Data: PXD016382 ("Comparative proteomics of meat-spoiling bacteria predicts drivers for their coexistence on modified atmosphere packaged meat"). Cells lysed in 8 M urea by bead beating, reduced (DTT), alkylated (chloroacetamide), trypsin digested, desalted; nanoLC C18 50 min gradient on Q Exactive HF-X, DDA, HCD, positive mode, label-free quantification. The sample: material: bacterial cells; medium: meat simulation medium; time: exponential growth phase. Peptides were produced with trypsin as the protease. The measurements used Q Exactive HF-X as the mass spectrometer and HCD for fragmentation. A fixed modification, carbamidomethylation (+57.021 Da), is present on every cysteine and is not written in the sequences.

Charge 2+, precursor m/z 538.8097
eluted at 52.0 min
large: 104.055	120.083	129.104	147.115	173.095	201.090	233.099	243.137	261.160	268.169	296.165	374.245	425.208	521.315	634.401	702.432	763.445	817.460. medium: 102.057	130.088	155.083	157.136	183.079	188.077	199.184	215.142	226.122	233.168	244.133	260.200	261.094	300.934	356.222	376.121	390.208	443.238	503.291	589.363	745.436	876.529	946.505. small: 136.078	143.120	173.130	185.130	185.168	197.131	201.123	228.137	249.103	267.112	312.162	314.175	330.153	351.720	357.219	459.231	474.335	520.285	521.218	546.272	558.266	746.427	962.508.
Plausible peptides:
  EAIELFINK (prob. 0.99)
PTMs: none | Precursor error: +12.5 ppm | Share of listed intensity explained: 61% | Backbone bonds with an ion: 7 of 8 | Source protein: MazG-like protein (CKN69_09095, A0A7Z8G3U6) | Protein positions: 90-98 | Taxon: Carnobacterium divergens | Stretches of unproven order: E1-A2
Fragment assignments:
ion	m/z
y(2)	261.160
y(6)	763.445
y(4)	521.315
y(5)	634.401
int IE	243.137
b(2)	201.090
y(3)	374.245
Imm-F	120.083
y(1)	147.115
a(2)	173.095
y(1)-H2O	129.104
b(3)-H2O	296.165
b(4)-H2O	425.208
a(1)	102.057
int IE-CO	215.142
b(2)-H2O	183.079
y(6)-H2O	745.436
y(7)	876.529
y(1)-NH3	130.088
int ELF	390.208
y(2)-NH3	244.133
int AI-CO	157.136
int IEL	356.222
int IELF	503.291
b(3)	314.175
y(3)-NH3	357.219
int IN	228.137
int AI	185.130
Further peaks fit a co-eluting peptide: MEDPMTLIK [z=2] - y(2) 260.200, b(2) 261.094, b(3) 376.121, y(4) 474.335, y(6) 702.432, y(7) 817.460, y(8) 946.505